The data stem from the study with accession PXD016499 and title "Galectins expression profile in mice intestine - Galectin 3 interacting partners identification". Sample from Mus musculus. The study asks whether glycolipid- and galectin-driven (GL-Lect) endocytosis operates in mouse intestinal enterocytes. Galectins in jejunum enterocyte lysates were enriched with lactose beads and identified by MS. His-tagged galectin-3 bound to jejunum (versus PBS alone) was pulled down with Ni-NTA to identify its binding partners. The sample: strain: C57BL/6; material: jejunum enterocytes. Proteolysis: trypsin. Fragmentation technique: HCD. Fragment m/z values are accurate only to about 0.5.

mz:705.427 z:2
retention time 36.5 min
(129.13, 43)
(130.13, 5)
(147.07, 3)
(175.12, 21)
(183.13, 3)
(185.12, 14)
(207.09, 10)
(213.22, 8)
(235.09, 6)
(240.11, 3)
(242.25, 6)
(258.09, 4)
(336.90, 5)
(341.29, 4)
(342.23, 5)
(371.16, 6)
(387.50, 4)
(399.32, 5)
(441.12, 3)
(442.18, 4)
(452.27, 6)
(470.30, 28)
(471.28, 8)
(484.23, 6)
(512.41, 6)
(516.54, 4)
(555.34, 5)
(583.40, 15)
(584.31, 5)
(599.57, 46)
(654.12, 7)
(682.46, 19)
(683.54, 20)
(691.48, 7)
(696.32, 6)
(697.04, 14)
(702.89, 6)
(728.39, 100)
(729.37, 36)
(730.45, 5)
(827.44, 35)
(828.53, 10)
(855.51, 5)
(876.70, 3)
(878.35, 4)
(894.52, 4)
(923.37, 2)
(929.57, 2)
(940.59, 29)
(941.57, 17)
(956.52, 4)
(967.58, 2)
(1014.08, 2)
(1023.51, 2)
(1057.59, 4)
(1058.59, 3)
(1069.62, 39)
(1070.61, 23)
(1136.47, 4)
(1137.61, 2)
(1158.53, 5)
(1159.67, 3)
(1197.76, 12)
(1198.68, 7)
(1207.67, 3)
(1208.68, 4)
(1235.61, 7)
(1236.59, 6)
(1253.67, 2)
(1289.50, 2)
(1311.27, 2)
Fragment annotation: y1 +R (175.12), y6 (728.39), y7 +V (827.44), y8 +L (940.59), y9 +E (1069.62), y10 +K (1197.76), y10^2+ (599.57), b2 +VL (213.22), b3 +K (341.29), b4 +E (470.30), b5 +L (583.40), b6 +V (682.46), b11 (1235.61), y2-H2O (258.09), y3-H2O (371.16), b4-H2O (452.27), a2 (185.12), a5 (555.34), b4 M+1 (471.28), b5 M+1 (584.31), y6 M+1 (729.37), y7 M+1 (828.53), y8 M+1 (941.57), y9 M+1 (1070.61), y10 M+1 (1198.68), b11 M+1 (1236.59)
Peptide: VLKELVPQNLTR (99%)
Formula: C63H112N18O18 | Calculated monoisotopic mass: 1408.8402 Da | Explained intensity: 67% | Bonds covered: 6 of 11 | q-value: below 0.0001